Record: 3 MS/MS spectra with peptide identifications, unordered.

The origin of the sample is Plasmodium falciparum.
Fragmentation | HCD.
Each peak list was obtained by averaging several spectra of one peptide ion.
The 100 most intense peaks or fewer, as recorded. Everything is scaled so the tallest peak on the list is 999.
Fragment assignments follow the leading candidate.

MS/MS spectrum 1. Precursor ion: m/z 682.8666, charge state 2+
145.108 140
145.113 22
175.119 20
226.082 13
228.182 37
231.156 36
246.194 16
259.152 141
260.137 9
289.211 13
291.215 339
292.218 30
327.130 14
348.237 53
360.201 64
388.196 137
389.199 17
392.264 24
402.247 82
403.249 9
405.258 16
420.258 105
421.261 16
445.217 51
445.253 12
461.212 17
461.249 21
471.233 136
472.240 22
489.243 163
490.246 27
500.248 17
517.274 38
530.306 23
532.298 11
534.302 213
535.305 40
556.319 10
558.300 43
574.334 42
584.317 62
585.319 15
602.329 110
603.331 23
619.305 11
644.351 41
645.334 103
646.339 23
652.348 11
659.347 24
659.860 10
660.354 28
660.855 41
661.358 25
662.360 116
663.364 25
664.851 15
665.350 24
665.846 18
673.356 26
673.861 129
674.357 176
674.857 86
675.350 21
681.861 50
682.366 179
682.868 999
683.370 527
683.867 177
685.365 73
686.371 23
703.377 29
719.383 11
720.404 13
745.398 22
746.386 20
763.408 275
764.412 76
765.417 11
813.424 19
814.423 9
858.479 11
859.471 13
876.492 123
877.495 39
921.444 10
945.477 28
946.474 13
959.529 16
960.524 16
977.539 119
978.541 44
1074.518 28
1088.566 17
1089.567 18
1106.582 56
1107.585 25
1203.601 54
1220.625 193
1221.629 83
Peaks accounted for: 291.215 -> y1, 420.258 -> y2, 534.302 -> y3, 662.360 -> y4, 763.408 -> y5, 876.492 -> y6, 977.539 -> y7, 1106.582 -> y8, 259.152 -> b1, 388.196 -> b2, 489.243 -> b3, 602.329 -> b4, 703.377 -> b5, 945.477 -> b7, 1074.518 -> b8, 402.247 -> y2-H2O, 517.274 -> y3-NH3, 644.351 -> y4-H2O, 645.334 -> y4-NH3, 745.398 -> y5-H2O, 746.386 -> y5-NH3, 858.479 -> y6-H2O, 859.471 -> y6-NH3, 959.529 -> y7-H2O, 1088.566 -> y8-H2O, 471.233 -> b3-H2O, 584.317 -> b4-H2O, 685.365 -> b5-H2O, 813.424 -> b6-H2O, 231.156 -> a1, 360.201 -> a2, 461.249 -> a3, 574.334 -> a4, 673.861 -> prec-H2O(2+), 674.357 -> prec-NH3(2+), 682.868 -> prec(2+), 145.108 -> intact tag, 292.218 -> y1 13C, 389.199 -> b2 13C, 403.249 -> y2-H2O 13C, 421.261 -> y2 13C, 472.240 -> b3-H2O 13C, 490.246 -> b3 13C, 535.305 -> y3 13C, 585.319 -> b4-H2O 13C, 603.331 -> b4 13C, 646.339 -> y4-NH3 13C, 663.364 -> y4 13C, 674.857 -> prec-NH3(2+) 13C, 675.350 -> prec-NH3(2+) 13C2, 683.370 -> prec(2+) 13C, 683.867 -> prec(2+) 13C2, 686.371 -> b5-H2O 13C, 764.412 -> y5 13C, 765.417 -> y5 13C2, 814.423 -> b6-H2O 13C, 877.495 -> y6 13C, 946.474 -> b7 13C, 960.524 -> y7-H2O 13C, 978.541 -> y7 13C, 1089.567 -> y8-H2O 13C, 1107.585 -> y8 13C
Peptide candidates:
1. [iTRAQ4plex]-NETLTQNEK[iTRAQ4plex] (99%)
Modified residues: an iTRAQ 4-plex tag on the N-terminus and an iTRAQ 4-plex tag on K9

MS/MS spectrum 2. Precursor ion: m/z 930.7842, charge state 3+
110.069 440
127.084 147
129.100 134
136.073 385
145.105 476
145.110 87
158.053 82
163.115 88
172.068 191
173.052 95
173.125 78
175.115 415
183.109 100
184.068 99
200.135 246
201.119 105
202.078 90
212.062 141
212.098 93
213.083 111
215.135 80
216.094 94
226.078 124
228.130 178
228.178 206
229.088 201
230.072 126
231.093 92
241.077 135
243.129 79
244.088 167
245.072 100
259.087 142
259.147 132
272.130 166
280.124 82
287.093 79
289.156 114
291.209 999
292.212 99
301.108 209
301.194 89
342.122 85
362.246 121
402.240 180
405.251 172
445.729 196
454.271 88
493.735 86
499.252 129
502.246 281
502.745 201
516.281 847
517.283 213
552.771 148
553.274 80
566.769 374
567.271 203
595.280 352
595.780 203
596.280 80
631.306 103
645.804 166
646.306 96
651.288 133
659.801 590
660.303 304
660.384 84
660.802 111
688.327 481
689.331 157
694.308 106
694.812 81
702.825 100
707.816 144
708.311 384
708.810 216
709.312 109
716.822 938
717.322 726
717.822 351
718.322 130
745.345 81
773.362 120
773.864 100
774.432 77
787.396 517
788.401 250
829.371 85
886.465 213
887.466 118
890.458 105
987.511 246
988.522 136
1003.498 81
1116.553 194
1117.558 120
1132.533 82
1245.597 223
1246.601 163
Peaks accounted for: 175.115 -> y1, 289.156 -> y2, 402.240 -> y3, 516.281 -> y4, 631.306 -> y5, 688.327 -> y6, 787.396 -> y7, 886.465 -> y8, 987.511 -> y9, 1116.553 -> y10, 1245.597 -> y11, 259.147 -> b1, 660.384 -> b3, 774.432 -> b4, 1003.498 -> b6, 502.246 -> b6(2+), 1132.533 -> b7, 566.769 -> b7(2+), 595.280 -> b8(2+), 659.801 -> b9(2+), 716.822 -> b10(2+), 773.362 -> b11(2+), 272.130 -> y2-NH3, 499.252 -> y4-NH3, 493.735 -> b6-NH3(2+), 651.288 -> b9-NH3(2+), 707.816 -> b10-H2O(2+), 708.311 -> b10-NH3(2+), 829.371 -> b12-NH3(2+), 173.052 -> int GD, 173.125 -> int TV-CO, 183.109 -> int TV-H2O, 200.135 -> int NI-CO, 201.119 -> int TV, 202.078 -> int ND-CO, 213.083 -> int ET-H2O, 215.135 -> int IE-CO, 216.094 -> int NE-CO, 226.078 -> int NE-H2O, 228.130 -> int NI, 230.072 -> int ND, 231.093 -> int ET, 241.077 -> int EE-H2O, 243.129 -> int IE, 244.088 -> int NE, 259.087 -> int EE, 287.093 -> int GDN, 301.108 -> int NEG, 145.105 -> intact tag, 502.745 -> b6(2+) 13C, 517.283 -> y4 13C, 567.271 -> b7(2+) 13C, 595.780 -> b8(2+) 13C, 596.280 -> b8(2+) 13C2, 660.303 -> b9(2+) 13C, 660.802 -> b9(2+) 13C2, 689.331 -> y6 13C, 708.810 -> b10-NH3(2+) 13C, 709.312 -> b10-NH3(2+) 13C2, 717.322 -> b10(2+) 13C, 717.822 -> b10(2+) 13C2, 718.322 -> b10(2+) 13C3, 773.864 -> b11(2+) 13C, 788.401 -> y7 13C, 887.466 -> y8 13C, 988.522 -> y9 13C, 1117.558 -> y10 13C, 1246.601 -> y11 13C
Peptide candidates:
1. [iTRAQ4plex]-NEK[iTRAQ4plex]NDNEGENIEETVVGDNINR (99%)
Modified residues: an iTRAQ 4-plex tag on the N-terminus and an iTRAQ 4-plex tag on K3

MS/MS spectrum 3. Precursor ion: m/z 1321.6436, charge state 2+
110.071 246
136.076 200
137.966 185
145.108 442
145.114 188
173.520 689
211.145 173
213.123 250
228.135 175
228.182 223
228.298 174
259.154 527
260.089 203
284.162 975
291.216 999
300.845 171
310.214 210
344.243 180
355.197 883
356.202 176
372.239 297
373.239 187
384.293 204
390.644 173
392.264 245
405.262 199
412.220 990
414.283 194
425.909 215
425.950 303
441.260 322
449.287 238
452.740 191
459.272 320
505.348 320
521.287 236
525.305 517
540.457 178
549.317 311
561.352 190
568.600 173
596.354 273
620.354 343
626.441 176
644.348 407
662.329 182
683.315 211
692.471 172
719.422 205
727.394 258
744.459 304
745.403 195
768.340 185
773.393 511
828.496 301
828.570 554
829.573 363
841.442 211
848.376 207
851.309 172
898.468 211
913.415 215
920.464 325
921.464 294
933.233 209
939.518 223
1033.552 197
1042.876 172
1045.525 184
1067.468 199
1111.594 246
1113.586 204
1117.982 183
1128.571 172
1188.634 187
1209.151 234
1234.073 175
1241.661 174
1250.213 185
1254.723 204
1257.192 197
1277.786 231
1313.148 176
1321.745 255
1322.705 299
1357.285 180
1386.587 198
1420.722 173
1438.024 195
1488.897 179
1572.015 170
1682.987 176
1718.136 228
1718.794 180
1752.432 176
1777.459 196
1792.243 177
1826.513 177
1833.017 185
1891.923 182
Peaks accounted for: 291.216 -> y1, 392.264 -> y2, 449.287 -> y3, 596.354 -> y4, 727.394 -> y5, 841.442 -> y6, 898.468 -> y7, 259.154 -> b1, 372.239 -> b2, 459.272 -> b3, 644.348 -> b5, 773.393 -> b6, 920.464 -> b7, 1033.552 -> b8, 441.260 -> b3-H2O, 344.243 -> a2, 745.403 -> a6, 1313.148 -> prec-NH3(2+), 136.076 -> imm. Y, 145.108 -> intact tag, 921.464 -> b7 13C
Peptide candidates:
1. [iTRAQ4plex]-NISANEFLEFGSYQGNMFGTK[iTRAQ4plex] (99%)
Modified residues: an iTRAQ 4-plex tag on the N-terminus and an iTRAQ 4-plex tag on K21